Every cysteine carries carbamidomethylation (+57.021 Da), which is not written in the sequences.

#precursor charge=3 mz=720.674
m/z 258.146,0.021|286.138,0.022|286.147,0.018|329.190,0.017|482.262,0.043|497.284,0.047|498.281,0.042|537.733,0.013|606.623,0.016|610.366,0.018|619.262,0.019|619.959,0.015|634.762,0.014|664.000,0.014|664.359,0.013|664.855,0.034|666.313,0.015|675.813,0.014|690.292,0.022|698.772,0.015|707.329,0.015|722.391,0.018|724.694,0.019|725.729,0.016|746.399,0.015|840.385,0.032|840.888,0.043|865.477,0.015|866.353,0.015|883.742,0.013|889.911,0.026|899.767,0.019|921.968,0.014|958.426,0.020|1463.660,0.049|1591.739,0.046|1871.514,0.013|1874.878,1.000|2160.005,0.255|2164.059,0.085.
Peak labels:
329.190 y3 +PGR
497.284 y5 +PA
610.366 y6 +I
1463.660 y12
1591.739 y13 +Q
1874.878 y16 +PVS
286.138 b3 +N[Deamidated]GI
482.262 b5 +PV
258.146 a3
2160.005 parent
Candidate: N[Deamidated]GIPVSQTEYCHYIPAPGR
Posterior probability: 75%
Neutral mass: 2159.000 Da

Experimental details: The sample derives from Akkermansia muciniphila ATCC BAA-835. Experimental condition: strain: ATCC BAA-835; treatment: monoculture; medium: BHI base medium; material: cell pellet; time: 24 h. Digested with trypsin. Analysis was carried out on timsTOF Pro.